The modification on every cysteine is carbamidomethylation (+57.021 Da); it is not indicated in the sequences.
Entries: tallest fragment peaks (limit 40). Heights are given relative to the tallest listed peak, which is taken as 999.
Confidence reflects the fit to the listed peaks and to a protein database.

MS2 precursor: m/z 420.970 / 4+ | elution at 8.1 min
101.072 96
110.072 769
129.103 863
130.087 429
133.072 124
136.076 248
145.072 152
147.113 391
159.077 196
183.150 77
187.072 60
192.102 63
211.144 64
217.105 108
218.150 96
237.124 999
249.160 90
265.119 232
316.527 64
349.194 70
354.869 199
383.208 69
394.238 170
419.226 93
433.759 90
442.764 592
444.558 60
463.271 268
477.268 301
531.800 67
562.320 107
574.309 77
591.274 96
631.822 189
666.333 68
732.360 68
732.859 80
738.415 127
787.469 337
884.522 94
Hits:
#1 DAIRAARAQHGDSNAK (90%)
Modified residues: none; Theoretical neutral mass: 1679.8452 Da; Backbone bonds with an ion: 7 of 15; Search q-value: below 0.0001; Protein: Xanthine dehydrogenase/oxidase (Xdh, Q00519); Residues: 1279-1294; Species: Mus musculus; Order taken from the database: D1-A2, I3-Q9, S13-N14
Identified fragments: {"imm Q": 101.072, "imm H": 110.072, "y1-H2O": 129.103, "y1-NH3": 130.087, "y1": 147.113, "a2": 159.077, "b2": 187.072, "y2": 218.150, "b11 3+": 383.208, "y4": 419.226, "b9 2+": 477.268, "b11 2+": 574.309, "y6": 591.274, "b12 2+": 631.822, "b13-H2O 2+": 666.333, "b14 2+": 732.360, "b14 2+ iso1": 732.859}

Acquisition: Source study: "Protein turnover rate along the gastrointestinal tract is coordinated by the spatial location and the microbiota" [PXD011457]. Sample from Mus musculus. Experimental condition: fraction: SAX fraction pH 11. The digesting enzyme was trypsin. Method used for fragmentation: HCD.